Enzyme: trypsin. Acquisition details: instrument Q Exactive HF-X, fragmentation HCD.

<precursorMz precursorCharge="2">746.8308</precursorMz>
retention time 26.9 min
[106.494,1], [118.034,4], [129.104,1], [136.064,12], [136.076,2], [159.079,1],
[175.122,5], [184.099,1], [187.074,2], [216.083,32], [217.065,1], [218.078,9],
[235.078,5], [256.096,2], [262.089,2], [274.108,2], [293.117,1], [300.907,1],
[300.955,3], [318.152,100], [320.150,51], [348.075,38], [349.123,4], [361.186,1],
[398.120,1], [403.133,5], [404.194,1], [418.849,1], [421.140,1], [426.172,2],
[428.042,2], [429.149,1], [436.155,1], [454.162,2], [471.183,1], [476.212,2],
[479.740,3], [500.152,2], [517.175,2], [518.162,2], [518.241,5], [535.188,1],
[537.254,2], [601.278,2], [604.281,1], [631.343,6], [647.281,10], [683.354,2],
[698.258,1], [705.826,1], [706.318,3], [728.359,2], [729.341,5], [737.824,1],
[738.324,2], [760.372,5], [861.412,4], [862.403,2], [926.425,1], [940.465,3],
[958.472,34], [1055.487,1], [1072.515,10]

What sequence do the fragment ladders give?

Taking the precursor at m/z 746.8308 with its charge of 2+, we get a neutral mass of 1491.647 Da.

Beginning at water plus a proton (19.018), read the y ions from the C-terminus:
y1 175.122: +156.104 = R
y3 404.194: +229.072 = maybe D + N; order not shown
y4 518.241: +114.047 = N
y5 647.281: +129.040 = E
y6 760.372: +113.091 = L/I
y7 861.412: +101.040 = T
y8 958.472: +97.060 = P
y9 1072.515: +114.043 = N
From: last y ion; to: whole peptide (MH+); difference: 420.14 = an unread stretch

Reading the b ions from the N-terminus, with a proton (1.007) as the start:
b ion 187.074: +186.067 = maybe W, or A + D, or E + G; order not shown
b ion 274.108: +87.034 = S
b ion 421.140: +147.032 = M(+15.99)
b ion 535.188: +114.048 = N

From these steps alone: <gap 186.067>SM[Oxidation]NPTLEN<gap 229.072>R. Mass does not tell L from I, so L stands for either.

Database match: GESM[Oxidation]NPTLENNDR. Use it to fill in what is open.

- GE: calculated 186.064, observed 186.067
- ND: calculated 229.070, observed 229.072
Whole peptide: calculated 1491.626 Da, measured 1491.647.

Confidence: 99%
Assigned peaks: a2 (159.079) | y1 (175.122) | b2 (187.074) | b3-H2O (256.096) | b3 (274.108) | internal-SM[Oxidation]N (349.123) | b4-H2O (403.133) | y3 (404.194) | b4 (421.140) | y8++ (479.740) | b5-H2O (517.175) | b5-NH3 (518.162) | y4 (518.241) | b5 (535.188) | y10-H2O++ (601.278) | y5 (647.281) | prec-H2O++ (737.824) | prec-NH3++ (738.324) | y6 (760.372) | y7 (861.412) | y8-H2O (940.465) | y8 (958.472) | y9-NH3 (1055.487) | y9 (1072.515)